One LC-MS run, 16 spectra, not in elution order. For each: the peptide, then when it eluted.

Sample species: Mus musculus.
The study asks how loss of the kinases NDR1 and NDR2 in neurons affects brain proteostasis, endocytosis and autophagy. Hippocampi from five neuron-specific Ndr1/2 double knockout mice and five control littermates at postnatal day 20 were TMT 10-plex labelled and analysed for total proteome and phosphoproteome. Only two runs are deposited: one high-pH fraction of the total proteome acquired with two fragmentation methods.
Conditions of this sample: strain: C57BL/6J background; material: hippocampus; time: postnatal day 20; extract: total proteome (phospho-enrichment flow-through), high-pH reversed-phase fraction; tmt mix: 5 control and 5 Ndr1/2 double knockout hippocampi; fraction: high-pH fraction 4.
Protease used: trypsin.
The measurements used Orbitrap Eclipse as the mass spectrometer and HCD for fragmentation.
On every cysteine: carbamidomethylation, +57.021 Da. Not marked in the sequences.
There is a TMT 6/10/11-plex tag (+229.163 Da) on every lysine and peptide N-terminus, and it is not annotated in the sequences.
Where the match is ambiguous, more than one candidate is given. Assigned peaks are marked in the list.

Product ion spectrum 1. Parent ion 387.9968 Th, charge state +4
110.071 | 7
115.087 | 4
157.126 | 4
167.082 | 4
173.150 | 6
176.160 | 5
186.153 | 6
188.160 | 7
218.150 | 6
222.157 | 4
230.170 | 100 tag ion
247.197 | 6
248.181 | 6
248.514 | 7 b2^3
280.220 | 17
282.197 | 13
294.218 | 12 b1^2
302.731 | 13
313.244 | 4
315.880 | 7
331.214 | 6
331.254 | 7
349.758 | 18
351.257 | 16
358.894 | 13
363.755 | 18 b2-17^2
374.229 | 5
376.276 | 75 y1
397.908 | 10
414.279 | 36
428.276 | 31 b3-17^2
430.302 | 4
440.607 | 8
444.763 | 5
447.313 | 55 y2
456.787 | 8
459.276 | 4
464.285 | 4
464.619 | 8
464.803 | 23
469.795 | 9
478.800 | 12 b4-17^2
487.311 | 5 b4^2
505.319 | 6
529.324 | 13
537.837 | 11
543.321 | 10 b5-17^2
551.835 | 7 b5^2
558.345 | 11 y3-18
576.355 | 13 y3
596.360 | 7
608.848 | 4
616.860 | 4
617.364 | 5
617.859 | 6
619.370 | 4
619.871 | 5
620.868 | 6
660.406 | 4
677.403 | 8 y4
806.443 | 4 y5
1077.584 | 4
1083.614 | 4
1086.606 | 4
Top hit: KRETEAK (prob. 0.99)
RT: 23.4 min

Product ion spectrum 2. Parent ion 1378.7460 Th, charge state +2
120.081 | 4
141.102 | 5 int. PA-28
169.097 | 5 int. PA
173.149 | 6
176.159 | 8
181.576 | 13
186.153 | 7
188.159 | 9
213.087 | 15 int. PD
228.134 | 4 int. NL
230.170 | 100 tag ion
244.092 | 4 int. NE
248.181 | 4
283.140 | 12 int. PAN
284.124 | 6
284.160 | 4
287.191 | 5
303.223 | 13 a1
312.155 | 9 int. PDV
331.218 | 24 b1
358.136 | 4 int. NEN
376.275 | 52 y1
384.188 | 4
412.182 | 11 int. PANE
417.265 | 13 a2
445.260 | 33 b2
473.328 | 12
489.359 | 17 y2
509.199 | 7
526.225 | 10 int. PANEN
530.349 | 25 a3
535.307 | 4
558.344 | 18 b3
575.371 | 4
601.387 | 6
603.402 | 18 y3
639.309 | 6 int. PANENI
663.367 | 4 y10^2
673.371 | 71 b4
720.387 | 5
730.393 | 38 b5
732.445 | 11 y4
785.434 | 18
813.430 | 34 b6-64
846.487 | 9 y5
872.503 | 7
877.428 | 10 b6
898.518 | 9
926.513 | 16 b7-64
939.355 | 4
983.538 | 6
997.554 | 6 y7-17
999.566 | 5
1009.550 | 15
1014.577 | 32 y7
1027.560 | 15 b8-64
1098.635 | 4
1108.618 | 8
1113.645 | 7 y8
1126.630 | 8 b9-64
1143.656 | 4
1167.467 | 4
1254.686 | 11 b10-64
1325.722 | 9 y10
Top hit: TNLDGM[Oxidation]ITVQLPDVPANENIK (prob. 0.99)
RT: 120.7 min

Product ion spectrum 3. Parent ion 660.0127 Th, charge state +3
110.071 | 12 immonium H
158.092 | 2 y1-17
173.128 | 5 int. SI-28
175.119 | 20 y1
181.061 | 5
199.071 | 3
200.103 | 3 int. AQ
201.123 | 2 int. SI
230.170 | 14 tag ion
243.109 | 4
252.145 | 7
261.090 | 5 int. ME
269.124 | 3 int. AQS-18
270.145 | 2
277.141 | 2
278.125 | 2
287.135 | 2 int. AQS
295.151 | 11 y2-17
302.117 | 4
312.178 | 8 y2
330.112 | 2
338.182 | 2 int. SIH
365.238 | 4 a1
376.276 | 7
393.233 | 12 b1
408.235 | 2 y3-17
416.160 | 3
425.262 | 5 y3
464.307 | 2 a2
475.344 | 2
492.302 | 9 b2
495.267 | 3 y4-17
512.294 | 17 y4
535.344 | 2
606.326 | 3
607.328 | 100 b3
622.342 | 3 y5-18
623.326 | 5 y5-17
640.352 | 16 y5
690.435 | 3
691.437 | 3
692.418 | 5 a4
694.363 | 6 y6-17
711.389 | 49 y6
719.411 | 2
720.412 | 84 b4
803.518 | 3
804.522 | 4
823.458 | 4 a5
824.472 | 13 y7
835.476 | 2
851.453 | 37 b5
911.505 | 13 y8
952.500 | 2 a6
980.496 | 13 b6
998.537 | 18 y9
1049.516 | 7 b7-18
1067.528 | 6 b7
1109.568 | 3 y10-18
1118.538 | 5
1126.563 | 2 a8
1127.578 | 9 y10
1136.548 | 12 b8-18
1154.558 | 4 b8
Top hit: YVDLMESSIAQSIHR (prob. 0.99)
RT: 112.9 min

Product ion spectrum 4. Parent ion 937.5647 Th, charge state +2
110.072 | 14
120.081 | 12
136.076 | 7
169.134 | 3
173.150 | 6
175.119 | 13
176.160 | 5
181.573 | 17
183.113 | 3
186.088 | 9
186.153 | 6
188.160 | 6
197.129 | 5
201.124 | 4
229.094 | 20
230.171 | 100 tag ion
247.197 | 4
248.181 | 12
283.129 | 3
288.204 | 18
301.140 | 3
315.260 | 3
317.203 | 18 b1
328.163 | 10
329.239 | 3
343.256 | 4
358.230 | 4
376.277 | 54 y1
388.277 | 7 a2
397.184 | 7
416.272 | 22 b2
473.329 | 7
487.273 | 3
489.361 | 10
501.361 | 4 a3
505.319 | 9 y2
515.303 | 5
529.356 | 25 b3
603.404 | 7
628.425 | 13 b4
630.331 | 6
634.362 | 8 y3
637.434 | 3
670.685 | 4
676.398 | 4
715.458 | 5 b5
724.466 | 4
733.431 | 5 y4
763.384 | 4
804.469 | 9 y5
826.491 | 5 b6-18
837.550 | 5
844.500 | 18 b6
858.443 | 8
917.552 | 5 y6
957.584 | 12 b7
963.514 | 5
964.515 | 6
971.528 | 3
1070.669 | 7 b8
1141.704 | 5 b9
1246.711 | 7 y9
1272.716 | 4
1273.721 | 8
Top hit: SVLVSEIIAVEEK (prob. 0.99)
RT: 142.5 min

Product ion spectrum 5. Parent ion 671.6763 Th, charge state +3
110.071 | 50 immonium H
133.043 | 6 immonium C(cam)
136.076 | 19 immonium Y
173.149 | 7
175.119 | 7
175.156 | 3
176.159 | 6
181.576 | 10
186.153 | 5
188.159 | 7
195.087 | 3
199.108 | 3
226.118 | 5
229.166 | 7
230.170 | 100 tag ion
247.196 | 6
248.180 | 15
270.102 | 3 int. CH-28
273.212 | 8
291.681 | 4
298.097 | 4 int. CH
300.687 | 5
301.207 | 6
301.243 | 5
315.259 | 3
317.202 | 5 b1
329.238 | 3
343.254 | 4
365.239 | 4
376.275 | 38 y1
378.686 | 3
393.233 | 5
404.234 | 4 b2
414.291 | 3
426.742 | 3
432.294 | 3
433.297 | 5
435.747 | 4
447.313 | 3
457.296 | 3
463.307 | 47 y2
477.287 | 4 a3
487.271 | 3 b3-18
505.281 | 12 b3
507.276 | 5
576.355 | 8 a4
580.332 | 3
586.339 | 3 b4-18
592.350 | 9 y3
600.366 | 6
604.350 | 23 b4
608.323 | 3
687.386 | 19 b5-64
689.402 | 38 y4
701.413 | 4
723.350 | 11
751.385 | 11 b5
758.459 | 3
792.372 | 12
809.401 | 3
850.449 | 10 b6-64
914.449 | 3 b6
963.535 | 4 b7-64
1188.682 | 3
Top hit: SSTVM[Oxidation]YICHPESK (prob. 0.99)
RT: 49.8 min

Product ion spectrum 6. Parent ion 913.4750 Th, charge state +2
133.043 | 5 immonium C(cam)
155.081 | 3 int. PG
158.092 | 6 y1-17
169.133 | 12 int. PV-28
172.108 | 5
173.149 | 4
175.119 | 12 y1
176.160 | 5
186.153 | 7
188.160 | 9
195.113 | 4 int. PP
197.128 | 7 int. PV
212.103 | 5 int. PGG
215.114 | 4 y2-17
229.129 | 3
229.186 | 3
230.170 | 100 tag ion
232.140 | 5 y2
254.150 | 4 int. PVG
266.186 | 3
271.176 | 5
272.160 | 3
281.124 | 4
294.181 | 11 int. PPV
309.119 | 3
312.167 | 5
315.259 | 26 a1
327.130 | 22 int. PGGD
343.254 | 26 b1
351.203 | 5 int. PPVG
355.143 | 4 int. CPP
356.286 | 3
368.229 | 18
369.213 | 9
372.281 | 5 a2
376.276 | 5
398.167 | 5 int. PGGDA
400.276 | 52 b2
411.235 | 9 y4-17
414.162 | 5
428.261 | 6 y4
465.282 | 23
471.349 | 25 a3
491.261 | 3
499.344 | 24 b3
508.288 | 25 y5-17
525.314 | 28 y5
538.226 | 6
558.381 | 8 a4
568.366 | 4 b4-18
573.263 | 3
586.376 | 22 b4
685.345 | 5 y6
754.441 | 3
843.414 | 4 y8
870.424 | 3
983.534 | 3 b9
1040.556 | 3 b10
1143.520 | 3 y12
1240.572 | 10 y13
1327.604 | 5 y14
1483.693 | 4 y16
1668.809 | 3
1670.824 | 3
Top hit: LGVSPGGDAGTCPPVGR (prob. 0.99)
RT: 65.9 min

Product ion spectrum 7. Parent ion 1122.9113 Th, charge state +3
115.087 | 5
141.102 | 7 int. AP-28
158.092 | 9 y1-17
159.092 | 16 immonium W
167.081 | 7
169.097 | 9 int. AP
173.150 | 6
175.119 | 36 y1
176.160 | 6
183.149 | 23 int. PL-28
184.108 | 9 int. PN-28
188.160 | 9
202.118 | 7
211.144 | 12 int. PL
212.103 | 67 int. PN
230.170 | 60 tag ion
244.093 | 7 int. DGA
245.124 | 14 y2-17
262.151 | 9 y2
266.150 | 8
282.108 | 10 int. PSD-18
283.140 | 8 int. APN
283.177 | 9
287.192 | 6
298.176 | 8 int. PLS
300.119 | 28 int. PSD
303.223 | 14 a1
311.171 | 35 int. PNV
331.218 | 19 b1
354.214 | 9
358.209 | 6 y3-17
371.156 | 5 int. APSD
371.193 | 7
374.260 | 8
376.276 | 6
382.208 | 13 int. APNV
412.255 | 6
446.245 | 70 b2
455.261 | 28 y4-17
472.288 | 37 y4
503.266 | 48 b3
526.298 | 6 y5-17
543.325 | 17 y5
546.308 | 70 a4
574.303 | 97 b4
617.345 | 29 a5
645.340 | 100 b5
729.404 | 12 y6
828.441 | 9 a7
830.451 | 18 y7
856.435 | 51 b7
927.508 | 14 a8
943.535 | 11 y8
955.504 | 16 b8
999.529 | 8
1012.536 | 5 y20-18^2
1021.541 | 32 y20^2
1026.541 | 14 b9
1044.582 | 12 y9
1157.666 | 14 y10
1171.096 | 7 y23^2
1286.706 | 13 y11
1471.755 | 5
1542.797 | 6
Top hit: TDGAAPNVAPSDVGGGGGTNRELTITWAPLSR (prob. 0.99)
RT: 106.8 min

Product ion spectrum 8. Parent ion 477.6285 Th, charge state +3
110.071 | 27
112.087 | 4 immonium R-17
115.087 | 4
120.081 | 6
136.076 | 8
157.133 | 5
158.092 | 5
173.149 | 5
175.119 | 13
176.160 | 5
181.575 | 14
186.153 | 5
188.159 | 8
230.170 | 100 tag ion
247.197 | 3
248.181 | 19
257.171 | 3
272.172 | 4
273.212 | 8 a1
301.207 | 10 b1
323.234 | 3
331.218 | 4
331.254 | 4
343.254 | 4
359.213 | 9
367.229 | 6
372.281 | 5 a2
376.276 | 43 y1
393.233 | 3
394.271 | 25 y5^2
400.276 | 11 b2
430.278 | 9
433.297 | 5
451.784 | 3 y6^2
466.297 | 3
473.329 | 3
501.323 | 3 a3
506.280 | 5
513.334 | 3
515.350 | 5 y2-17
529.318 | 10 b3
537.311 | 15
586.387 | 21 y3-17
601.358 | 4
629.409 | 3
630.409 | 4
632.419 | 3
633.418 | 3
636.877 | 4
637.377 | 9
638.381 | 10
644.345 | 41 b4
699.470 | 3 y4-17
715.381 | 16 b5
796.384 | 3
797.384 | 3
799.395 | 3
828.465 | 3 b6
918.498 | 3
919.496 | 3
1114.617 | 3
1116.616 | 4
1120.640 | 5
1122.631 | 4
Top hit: AVEDAIARK (prob. 0.99)
RT: 51.8 min

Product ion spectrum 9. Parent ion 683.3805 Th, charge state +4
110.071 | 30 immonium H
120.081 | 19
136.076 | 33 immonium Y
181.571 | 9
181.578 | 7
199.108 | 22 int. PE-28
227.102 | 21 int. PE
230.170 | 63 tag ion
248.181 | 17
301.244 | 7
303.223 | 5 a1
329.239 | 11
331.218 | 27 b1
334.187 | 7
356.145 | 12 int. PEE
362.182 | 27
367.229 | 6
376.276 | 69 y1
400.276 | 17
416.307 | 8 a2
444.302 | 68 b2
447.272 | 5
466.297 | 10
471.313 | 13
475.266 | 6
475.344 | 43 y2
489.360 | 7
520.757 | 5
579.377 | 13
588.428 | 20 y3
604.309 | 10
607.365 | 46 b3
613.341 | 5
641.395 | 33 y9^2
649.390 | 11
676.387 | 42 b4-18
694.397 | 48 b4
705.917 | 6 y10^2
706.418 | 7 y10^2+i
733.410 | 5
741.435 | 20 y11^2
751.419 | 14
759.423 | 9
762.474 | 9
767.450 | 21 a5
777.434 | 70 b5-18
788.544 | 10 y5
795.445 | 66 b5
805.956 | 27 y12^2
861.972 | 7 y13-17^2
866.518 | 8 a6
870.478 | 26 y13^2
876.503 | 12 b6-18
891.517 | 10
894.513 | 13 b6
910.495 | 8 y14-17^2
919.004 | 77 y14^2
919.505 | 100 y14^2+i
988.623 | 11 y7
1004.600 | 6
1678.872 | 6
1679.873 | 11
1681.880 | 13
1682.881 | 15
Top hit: TLYSTVPEEAEHRAESLLVK (prob. 0.99)
RT: 112.9 min

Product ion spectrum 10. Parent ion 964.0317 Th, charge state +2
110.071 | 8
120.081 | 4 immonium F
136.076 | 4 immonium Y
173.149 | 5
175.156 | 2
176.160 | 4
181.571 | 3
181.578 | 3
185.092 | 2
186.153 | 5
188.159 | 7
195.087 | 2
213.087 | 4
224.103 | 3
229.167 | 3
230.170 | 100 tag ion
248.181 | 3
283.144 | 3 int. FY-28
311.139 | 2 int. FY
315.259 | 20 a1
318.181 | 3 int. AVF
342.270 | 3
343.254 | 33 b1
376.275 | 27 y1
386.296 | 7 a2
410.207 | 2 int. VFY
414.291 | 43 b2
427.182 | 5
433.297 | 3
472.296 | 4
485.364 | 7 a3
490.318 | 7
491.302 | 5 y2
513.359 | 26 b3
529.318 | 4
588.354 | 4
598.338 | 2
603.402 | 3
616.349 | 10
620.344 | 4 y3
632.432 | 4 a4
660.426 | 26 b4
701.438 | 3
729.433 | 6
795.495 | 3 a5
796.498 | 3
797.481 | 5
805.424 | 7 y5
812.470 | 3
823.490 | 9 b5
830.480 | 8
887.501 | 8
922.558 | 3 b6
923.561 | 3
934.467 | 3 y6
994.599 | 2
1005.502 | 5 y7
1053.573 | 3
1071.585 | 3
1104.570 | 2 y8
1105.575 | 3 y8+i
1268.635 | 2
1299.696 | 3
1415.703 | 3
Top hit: IAVFYVAEGQEDK (prob. 0.99)
RT: 113.4 min

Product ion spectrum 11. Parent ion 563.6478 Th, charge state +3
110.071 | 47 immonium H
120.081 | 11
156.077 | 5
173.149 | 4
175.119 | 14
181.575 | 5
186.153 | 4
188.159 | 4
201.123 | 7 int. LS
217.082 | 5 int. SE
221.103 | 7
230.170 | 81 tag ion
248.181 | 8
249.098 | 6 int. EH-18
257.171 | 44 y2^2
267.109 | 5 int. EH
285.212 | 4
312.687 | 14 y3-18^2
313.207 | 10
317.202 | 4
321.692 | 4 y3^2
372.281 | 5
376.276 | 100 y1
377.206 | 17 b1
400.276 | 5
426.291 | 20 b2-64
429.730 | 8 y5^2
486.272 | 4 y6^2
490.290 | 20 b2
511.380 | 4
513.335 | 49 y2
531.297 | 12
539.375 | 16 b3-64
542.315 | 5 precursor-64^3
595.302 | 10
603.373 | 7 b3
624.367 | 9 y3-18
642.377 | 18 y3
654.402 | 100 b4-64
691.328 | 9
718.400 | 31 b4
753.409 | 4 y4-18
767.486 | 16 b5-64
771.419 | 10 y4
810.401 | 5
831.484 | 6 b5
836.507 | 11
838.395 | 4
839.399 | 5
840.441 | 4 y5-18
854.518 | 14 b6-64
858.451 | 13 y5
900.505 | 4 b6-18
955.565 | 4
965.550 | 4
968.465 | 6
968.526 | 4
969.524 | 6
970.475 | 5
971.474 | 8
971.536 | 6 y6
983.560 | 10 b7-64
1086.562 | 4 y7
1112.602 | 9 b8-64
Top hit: M[Oxidation]LLDLSEEHK (prob. 0.99)
RT: 75.1 min

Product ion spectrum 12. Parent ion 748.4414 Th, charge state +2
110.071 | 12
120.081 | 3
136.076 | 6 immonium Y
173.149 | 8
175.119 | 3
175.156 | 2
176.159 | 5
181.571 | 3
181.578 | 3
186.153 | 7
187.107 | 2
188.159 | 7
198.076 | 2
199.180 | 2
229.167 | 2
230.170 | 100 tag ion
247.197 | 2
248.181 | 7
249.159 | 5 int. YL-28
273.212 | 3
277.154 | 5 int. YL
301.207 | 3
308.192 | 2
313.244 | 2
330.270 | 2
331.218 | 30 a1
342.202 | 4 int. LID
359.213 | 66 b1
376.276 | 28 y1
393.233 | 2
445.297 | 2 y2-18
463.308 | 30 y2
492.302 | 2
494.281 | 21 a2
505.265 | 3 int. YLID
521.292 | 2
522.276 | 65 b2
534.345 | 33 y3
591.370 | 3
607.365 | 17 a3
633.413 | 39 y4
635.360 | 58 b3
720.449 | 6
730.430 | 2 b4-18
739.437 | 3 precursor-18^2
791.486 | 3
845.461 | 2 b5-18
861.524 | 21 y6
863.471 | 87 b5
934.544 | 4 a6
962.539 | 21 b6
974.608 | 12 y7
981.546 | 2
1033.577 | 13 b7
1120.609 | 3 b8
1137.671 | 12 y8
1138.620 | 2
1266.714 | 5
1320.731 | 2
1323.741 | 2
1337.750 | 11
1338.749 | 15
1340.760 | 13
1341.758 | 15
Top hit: EYLIDVASK (prob. 0.99)
RT: 97.9 min

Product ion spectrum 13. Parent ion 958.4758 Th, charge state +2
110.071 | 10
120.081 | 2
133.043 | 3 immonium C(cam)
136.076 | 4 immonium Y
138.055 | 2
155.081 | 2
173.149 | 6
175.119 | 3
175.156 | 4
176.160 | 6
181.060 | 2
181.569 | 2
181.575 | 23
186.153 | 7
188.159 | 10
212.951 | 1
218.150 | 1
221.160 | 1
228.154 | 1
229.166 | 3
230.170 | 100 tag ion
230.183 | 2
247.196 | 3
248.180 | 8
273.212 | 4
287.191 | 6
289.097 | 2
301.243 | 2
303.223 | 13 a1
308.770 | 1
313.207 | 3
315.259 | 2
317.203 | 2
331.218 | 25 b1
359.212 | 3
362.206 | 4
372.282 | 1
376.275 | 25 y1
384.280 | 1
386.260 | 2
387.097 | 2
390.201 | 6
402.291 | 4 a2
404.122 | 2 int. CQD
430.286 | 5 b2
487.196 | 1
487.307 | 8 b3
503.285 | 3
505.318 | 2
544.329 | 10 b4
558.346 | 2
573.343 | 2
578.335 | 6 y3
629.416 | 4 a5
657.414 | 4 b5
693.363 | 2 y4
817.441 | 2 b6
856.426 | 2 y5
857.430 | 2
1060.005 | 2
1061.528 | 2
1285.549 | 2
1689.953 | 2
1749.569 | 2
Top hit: TVGGICQDYDSDK (prob. 0.99)
RT: 66.5 min

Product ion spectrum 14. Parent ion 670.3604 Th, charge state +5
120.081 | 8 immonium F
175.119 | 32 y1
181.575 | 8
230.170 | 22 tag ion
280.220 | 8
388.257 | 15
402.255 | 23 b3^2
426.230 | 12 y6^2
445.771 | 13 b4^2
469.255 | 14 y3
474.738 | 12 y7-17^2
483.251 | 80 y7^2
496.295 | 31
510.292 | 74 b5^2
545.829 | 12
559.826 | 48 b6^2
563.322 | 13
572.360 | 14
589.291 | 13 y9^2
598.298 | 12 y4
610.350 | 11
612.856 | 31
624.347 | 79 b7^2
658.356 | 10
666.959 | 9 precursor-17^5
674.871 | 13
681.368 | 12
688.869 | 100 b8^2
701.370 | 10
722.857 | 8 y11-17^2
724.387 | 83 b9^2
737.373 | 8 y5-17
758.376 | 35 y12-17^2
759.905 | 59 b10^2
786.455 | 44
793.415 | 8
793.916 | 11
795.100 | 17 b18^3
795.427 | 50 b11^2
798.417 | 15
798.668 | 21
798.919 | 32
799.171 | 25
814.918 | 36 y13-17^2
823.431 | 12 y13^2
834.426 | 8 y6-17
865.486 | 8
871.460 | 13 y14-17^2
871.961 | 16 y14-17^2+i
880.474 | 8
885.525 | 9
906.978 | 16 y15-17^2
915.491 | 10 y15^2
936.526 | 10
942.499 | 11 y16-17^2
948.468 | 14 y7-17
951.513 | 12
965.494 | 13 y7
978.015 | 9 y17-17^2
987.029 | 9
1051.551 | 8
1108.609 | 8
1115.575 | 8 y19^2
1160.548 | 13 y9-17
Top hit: KSESEVEEAAAIIAQRPDNPREFFR (prob. 0.99)
RT: 105.3 min

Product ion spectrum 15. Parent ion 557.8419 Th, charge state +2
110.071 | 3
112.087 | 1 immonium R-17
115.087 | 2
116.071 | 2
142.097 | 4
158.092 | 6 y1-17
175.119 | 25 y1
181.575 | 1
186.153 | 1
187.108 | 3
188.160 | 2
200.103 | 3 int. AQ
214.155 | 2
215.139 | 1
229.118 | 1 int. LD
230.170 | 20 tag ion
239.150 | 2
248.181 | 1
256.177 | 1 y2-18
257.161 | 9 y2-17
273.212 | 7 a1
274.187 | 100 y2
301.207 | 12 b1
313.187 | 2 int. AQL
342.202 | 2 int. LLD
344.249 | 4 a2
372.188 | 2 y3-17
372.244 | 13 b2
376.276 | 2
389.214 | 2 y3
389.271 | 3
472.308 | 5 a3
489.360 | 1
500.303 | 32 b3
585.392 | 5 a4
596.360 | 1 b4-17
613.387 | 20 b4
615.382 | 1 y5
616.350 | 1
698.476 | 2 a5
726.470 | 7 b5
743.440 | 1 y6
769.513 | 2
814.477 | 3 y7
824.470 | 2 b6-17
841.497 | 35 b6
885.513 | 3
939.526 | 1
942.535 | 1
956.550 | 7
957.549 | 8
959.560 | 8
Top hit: AAQLLDVR (prob. 0.99)
RT: 73.7 min

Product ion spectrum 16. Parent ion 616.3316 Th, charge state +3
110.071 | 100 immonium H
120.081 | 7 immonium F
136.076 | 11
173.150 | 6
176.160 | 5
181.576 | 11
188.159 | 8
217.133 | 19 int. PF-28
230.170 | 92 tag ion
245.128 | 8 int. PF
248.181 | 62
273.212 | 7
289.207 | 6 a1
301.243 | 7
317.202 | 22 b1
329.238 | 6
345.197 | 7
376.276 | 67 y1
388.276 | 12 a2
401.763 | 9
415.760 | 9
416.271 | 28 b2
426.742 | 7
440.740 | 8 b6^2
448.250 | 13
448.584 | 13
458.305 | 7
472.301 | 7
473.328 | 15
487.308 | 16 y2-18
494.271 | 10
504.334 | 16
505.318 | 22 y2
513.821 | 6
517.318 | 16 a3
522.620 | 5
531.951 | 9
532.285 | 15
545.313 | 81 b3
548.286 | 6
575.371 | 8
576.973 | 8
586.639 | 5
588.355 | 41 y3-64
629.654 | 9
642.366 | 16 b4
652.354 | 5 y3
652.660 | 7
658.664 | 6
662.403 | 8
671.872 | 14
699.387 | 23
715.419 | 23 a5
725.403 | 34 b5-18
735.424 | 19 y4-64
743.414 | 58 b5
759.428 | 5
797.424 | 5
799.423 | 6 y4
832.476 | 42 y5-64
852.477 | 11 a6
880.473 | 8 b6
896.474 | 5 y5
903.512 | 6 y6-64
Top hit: SVEPTHAPFM[Oxidation]EK (prob. 0.99)
RT: 50.3 min